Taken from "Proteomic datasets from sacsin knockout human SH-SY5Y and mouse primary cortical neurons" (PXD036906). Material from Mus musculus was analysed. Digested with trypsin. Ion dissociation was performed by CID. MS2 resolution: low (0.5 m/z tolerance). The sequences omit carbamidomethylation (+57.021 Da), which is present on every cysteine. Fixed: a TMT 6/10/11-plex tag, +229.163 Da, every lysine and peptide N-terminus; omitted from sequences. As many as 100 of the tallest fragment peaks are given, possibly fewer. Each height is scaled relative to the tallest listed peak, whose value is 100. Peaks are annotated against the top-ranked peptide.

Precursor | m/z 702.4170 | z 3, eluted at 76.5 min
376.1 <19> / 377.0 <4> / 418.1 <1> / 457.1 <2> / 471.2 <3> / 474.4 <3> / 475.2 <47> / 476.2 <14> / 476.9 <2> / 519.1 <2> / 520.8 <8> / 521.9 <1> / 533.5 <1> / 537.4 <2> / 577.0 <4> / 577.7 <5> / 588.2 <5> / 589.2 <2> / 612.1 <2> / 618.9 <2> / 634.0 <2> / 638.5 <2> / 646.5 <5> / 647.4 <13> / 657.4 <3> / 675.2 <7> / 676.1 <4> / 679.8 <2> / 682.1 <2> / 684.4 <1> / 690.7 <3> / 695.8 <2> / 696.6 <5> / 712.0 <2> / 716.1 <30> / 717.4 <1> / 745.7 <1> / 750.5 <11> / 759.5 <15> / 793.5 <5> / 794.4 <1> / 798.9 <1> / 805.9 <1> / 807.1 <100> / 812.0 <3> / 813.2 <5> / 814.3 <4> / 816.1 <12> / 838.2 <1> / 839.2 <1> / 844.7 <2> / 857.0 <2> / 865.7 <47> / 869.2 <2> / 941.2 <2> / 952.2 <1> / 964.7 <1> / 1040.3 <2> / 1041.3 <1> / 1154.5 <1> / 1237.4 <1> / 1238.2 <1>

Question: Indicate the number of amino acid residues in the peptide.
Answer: Residue count: 14.

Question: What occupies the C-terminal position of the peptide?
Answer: The residue is lysine (K).

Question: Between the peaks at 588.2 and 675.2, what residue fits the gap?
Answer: The spacing of 87.0 matches serine (S), whose residue mass is 87.0.

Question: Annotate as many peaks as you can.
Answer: 376.1 y1; 475.2 y2; 588.2 y3; 675.2 y4; 471.2 b2; 520.8 b7++; 716.1 b10++; 759.5 b11++; 816.1 b12++; 865.7 b13++; 657.4 y4-H2O; 750.5 b11-H2O++; 807.1 b12-H2O++; 377.0 y1 isotope; 476.2 y2 isotope; 589.2 y3 isotope

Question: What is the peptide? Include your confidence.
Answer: LQDQQVVINYSIVK
Estimated confidence: secure

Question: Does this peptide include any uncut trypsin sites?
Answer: Missed cleavages: none.

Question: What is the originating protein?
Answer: Ena/VASP-like protein (Evl, P70429), residues 54 to 67.

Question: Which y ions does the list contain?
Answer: y1, y2, y3 and y4.